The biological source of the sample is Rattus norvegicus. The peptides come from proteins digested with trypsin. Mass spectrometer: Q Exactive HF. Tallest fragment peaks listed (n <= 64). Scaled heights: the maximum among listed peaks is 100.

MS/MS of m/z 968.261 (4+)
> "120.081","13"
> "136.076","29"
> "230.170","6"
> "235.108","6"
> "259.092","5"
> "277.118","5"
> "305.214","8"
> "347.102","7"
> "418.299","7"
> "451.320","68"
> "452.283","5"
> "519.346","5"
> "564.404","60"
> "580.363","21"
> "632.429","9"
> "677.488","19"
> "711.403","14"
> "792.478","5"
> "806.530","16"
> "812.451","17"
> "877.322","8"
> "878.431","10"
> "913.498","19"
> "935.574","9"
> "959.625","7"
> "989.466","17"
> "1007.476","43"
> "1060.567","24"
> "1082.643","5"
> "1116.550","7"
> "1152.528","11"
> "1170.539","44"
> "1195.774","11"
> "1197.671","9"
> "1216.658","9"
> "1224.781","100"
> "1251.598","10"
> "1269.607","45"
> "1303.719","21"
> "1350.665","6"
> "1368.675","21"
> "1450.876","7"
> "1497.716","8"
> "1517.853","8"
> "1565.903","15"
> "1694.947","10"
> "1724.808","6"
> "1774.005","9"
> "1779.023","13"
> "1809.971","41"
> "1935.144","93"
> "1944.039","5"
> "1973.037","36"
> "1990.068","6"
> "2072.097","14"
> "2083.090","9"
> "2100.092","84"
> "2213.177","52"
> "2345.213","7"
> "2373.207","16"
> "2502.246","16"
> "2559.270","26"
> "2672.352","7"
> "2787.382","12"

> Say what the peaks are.
m/z 451.32: y1
m/z 564.40: y2
m/z 677.49: y3
m/z 806.53: y4
m/z 935.57: y5
m/z 1082.64: y6
m/z 1197.67: y7
m/z 792.48: b5
m/z 1224.78: b6
m/z 1450.88: b8
m/z 1565.90: b9
m/z 1694.95: b10
m/z 1809.97: b11
m/z 1973.04: b12
m/z 2083.09: b13-H2O
m/z 347.10: int C[+57.0215]EG
m/z 120.08: F immonium
m/z 136.08: Y immonium
m/z 305.21: tag ion

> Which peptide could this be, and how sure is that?
[+304.2071]-SSLSLK[+304.2071]PEDEDYQLC[+57.0215]EGIDFEEIIK[+304.2071]
Posterior probability: 99%

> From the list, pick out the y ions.
y1, y2, y3, y4, y5, y6 and y7.

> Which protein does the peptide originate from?
Vacuolar protein sorting 13 homolog A (Vps13a, A0A8I5ZVN0), residues 2026 to 2050; the same sequence is also encoded elsewhere (other genes: 1).